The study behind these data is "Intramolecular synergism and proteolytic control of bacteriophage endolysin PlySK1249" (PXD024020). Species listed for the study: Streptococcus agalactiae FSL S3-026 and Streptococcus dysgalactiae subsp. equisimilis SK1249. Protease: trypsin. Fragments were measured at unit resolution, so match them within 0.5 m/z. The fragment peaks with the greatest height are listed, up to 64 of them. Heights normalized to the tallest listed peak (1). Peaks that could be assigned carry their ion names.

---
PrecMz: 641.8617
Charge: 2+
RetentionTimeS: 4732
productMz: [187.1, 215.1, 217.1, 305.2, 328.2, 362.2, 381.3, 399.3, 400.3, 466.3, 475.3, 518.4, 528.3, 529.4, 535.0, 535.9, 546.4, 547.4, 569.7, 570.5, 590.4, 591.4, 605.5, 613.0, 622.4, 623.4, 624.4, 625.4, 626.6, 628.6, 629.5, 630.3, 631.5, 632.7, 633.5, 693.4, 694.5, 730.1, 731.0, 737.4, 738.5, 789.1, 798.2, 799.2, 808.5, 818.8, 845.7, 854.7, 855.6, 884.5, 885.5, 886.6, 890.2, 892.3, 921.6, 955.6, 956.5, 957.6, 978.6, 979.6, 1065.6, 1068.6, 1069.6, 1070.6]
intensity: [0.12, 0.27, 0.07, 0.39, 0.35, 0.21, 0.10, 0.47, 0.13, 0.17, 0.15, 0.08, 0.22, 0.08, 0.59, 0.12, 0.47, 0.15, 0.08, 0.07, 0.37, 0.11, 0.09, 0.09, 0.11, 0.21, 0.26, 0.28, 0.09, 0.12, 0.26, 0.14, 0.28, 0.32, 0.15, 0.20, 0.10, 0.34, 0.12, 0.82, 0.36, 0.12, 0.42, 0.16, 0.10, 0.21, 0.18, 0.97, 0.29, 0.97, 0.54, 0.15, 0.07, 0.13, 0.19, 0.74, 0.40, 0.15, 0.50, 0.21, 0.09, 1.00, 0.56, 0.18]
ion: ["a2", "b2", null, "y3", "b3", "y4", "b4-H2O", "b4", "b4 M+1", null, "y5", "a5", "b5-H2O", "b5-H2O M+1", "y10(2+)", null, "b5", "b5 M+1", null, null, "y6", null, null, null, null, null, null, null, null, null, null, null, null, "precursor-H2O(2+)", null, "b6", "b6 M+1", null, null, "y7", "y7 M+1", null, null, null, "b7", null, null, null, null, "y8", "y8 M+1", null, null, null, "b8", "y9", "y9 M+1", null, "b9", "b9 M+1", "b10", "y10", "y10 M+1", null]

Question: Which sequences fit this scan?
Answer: TLLAFFDLGSAK (good)

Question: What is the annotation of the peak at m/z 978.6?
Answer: The signal at m/z 978.6 corresponds to b9, namely the first 9 residues (TLLAFFDLG), charge 1+.

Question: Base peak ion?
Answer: The ion at m/z 1068.6 is y10, corresponding to the last 10 residues (LAFFDLGSAK), charge 1+.

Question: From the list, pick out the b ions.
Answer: b2, b3, b4, b5, b6, b7, b8, b9 and b10.

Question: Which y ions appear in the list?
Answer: y3, y4, y5, y6, y7, y8, y9 and y10.